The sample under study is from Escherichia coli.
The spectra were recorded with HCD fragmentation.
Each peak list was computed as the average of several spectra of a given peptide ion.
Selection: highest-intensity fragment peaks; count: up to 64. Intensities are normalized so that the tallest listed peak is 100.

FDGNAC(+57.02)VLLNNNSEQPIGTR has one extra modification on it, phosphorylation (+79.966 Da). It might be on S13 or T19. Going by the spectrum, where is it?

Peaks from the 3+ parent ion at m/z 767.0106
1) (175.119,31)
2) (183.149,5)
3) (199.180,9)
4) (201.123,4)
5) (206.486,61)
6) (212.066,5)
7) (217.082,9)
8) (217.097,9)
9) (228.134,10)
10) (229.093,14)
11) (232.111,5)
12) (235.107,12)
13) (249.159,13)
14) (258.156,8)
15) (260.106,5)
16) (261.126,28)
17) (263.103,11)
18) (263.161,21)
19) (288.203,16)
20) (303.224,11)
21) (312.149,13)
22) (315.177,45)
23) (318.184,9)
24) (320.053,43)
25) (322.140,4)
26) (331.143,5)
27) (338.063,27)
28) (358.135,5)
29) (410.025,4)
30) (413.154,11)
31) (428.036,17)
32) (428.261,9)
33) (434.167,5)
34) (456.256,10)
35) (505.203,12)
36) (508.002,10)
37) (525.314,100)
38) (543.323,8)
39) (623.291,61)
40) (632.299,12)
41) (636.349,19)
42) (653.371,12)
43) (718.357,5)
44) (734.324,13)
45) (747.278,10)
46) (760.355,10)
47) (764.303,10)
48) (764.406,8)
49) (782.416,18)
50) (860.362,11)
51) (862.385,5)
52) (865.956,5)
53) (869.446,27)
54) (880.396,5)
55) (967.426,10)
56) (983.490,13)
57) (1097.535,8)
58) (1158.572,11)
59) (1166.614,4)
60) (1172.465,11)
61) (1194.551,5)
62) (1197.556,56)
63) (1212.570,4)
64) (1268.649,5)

The modification is assigned to T19: FDGNAC(+57.02)VLLNNNSEQPIGT(+79.97)R. Fits T19, not S13: y5++ at 312.149, y3 at 413.154 and y5 at 623.291.

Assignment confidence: 0.99
Fragment matches: y1 = 175.119, int. SE = 217.082, int. LN = 228.134, int. NN = 229.093, int. C(+57.02)V-CO = 232.111, a2 = 235.107, y2-H3PO4 = 258.156, int. C(+57.02)V = 260.106, b2 = 263.103, y5-H3PO4++ = 263.161, y5++ = 312.149, y3-H3PO4 = 315.177, int. AC(+57.02)V = 331.143, int. DGNA = 358.135, y3 = 413.154, y4-H3PO4 = 428.261, b4 = 434.167, b5 = 505.203, y5-H3PO4 = 525.314, y5 = 623.291, y6-H3PO4 = 653.371, b7-NH3 = 747.278, b7 = 764.303, y7-H3PO4 = 782.416, b8-NH3 = 860.362, y7-H2O = 862.385, y8-H3PO4 = 869.446, y7 = 880.396, y8 = 967.426, y9-H3PO4 = 983.490, y10-H3PO4 = 1097.535